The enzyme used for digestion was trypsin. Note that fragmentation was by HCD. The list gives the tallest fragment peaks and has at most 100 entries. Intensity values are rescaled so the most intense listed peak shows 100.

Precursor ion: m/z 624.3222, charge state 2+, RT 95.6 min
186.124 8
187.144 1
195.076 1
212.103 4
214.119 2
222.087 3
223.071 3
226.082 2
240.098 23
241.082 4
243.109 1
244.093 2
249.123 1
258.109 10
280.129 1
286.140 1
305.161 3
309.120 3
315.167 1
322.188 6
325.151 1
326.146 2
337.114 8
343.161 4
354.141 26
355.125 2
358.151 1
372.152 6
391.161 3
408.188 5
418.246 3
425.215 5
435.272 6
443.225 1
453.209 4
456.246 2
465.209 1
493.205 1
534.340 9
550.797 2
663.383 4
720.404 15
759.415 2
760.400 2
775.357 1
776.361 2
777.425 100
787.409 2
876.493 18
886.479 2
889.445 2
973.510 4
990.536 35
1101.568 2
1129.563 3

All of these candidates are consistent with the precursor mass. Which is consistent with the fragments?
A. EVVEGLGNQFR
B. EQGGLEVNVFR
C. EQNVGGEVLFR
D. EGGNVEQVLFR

The answer is C.

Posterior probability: 99%
Labelled peaks: 186.124 = int NV-CO, 214.119 = int NV, 226.082 = int GGE-H2O, 240.098 = b2-H2O, 241.082 = b2-NH3, 243.109 = int QN, 244.093 = int GGE, 258.109 = b2, 286.140 = int GEV, 305.161 = y2-NH3, 322.188 = y2, 343.161 = int VGGE, 354.141 = b3-H2O, 355.125 = b3-NH3, 372.152 = b3, 418.246 = y3-NH3, 435.272 = y3, 453.209 = b4-H2O, 534.340 = y4, 550.797 = y10-H2O²⁺, 663.383 = y5, 720.404 = y6, 759.415 = y7-H2O, 760.400 = y7-NH3, 777.425 = y7, 876.493 = y8, 973.510 = y9-NH3, 990.536 = y9, 1101.568 = y10-NH3